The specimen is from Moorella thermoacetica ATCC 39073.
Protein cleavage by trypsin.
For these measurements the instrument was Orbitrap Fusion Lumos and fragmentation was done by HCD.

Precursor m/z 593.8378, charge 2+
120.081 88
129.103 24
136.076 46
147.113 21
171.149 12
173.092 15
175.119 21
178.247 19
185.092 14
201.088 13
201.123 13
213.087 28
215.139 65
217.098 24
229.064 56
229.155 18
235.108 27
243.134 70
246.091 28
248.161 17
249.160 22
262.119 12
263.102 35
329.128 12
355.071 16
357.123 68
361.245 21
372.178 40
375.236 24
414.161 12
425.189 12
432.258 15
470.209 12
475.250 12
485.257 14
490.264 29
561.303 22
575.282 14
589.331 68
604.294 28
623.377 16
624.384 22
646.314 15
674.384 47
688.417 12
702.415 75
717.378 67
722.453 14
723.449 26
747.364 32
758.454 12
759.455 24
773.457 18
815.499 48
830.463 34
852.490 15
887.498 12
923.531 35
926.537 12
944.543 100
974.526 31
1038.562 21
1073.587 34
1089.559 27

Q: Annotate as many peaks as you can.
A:
* 175.119 = y1 +R
* 375.236 = y3 +VT
* 490.264 = y4 +D
* 589.331 = y5 +V
* 702.415 = y6 +L
* 815.499 = y7 +L
* 944.543 = y8 +E
* 1073.587 = y9 +E
* 243.134 = b2 +IE
* 372.178 = b3 +E
* 485.257 = b4 +L
* 926.537 = y8-H2O
* 215.139 = a2

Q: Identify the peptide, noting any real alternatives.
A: IEELLVDVTR
Reliability: 99%
Alternative assignments: none found

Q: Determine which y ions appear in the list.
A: y1, y3, y4, y5, y6, y7, y8 and y9.

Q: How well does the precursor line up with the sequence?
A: Error +0.5 ppm vs. calculated m/z 593.8375.

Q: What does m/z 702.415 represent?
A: m/z: 702.415 | Ion: y6 | Description: the last 6 residues (LVDVTR), charge 1+

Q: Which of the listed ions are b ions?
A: b2, b3 and b4.